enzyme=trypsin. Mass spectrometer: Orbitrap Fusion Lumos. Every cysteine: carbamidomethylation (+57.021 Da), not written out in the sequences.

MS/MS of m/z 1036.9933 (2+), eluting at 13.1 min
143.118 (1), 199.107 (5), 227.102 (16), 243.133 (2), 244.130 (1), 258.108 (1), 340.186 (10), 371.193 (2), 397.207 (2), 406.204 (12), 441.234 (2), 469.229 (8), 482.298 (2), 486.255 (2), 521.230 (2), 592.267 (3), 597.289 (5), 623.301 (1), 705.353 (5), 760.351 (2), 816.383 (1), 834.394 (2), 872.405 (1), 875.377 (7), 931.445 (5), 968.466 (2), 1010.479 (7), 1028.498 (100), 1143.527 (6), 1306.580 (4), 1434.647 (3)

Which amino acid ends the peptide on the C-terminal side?
Arginine, symbol R.

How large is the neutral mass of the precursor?
2071.972 Da, found by subtracting 1.00728 from the m/z and multiplying the difference by 2.

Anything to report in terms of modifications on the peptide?
Nope.

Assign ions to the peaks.
406.204 -> y4, 521.230 -> y5, 592.267 -> y6, 705.353 -> y7, 834.394 -> y8, 931.445 -> y9, 1028.498 -> y10, 1143.527 -> y11, 1306.580 -> y12, 1434.647 -> y13, 397.207 -> b4, 816.383 -> y8-H2O, 1010.479 -> y10-H2O, 143.118 -> a2, 199.107 -> internal PE-CO, 227.102 -> internal PE, 243.133 -> internal EL, 258.108 -> internal EQ, 340.186 -> internal IPE, 371.193 -> internal LEQ, 469.229 -> internal PELE, 597.289 -> internal PELEQ, 623.301 -> internal PPELAD, 760.351 -> internal PELEQY

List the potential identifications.
GIPELEQYDPPELADSSGR
Estimated confidence: 99%
Alternative assignments: n/a

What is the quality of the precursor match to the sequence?
m/z (calc) = 1036.9922; error = +1.1 ppm.

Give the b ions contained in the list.
b4.

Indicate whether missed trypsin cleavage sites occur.
None present.

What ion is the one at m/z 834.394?
The ion at m/z 834.394 is y8, corresponding to the last 8 residues (ELADSSGR), charge 1+.